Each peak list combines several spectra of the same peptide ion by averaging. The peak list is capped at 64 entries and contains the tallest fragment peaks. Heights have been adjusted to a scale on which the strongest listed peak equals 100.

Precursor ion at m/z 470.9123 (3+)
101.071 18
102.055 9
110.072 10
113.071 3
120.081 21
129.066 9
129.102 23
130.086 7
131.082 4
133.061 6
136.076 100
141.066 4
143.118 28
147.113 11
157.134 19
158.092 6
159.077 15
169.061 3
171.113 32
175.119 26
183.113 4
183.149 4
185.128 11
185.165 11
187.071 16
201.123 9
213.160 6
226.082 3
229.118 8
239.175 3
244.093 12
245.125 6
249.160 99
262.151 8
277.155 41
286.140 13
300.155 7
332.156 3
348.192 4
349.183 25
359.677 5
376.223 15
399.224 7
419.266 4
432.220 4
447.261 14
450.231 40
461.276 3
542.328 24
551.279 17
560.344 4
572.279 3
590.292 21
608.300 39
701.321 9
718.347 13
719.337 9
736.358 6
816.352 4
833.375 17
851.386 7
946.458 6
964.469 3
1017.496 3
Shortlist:
#1 YIVALDQGTTSSR	99%
Matched intensity: 82% | Bonds covered: 11 of 12 | Source protein: Glycerol kinase (glpK, P0A6F3) | Residues: 6-18 | Residues whose order the peaks leave open: Y1-I2
Explained peaks: 101.071 (Imm-Q); 131.082 (internal GT-CO); 136.076 (Imm-Y); 141.066 (internal GT-H2O); 143.118 (internal VA-CO); 157.134 (internal AL-CO); 158.092 (y1-NH3); 159.077 (internal GT); 171.113 (internal VA); 175.119 (y1); 185.128 (internal AL); 185.165 (internal IV-CO); 201.123 (internal LD-CO); 213.160 (internal IV); 229.118 (internal LD); 244.093 (internal DQ); 245.125 (y2-NH3); 249.160 (a2); 262.151 (y2); 277.155 (b2); 300.155 (internal ALD); 332.156 (y3-NH3); 349.183 (y3); 359.677 (y7-H2O^2+); 376.223 (b3); 399.224 (internal VALD); 419.266 (a4); 432.220 (y4-H2O); 447.261 (b4); 450.231 (y4); 542.328 (b5-H2O); 551.279 (y5); 560.344 (b5); 590.292 (y6-H2O); 608.300 (y6); 718.347 (y7-H2O); 719.337 (y7-NH3); 736.358 (y7); 833.375 (y8-H2O); 851.386 (y8); 946.458 (y9-H2O); 964.469 (y9); 1017.496 (y10-H2O)

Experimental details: The biological source of the sample is Escherichia coli. Ion dissociation was performed by HCD.